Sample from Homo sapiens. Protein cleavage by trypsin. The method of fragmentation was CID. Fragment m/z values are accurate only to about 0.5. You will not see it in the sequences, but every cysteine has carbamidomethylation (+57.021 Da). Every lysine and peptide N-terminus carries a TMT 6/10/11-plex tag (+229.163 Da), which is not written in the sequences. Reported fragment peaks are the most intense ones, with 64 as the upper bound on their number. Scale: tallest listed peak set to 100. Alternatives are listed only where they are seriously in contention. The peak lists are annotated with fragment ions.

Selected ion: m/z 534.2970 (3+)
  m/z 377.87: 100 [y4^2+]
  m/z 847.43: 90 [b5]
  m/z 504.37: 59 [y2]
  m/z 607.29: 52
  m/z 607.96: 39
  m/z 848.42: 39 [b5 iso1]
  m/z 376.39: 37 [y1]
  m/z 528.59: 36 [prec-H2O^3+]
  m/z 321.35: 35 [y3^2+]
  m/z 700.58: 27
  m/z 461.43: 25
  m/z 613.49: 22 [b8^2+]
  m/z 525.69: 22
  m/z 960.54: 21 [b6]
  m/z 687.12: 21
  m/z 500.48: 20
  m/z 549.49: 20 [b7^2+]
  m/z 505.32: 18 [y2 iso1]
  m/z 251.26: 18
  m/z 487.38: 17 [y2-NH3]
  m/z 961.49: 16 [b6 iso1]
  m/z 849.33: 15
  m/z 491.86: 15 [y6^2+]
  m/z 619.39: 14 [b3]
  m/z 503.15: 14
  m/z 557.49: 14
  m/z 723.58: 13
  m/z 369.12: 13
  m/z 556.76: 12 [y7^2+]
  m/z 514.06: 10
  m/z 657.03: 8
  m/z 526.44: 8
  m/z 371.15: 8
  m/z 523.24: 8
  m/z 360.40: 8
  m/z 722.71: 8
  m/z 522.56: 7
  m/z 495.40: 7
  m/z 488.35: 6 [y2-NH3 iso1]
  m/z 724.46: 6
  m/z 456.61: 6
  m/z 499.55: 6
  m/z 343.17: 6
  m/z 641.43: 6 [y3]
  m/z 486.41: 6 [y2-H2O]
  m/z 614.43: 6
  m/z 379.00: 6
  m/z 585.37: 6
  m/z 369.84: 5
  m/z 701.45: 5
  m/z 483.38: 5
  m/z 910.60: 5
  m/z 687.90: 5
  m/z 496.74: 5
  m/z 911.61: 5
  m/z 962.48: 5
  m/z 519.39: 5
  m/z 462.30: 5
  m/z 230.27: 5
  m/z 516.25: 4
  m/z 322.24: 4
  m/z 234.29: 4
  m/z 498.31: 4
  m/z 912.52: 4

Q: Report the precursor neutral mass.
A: Using (m/z − 1.00728) × 3, the mass is 1599.869 Da.

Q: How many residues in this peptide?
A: 9 residues.

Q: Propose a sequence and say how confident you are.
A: EMELDLHQK
ID confidence: secure, 99%
Alternatives: none found

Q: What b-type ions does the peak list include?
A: b3, b5, b6, b7 and b8.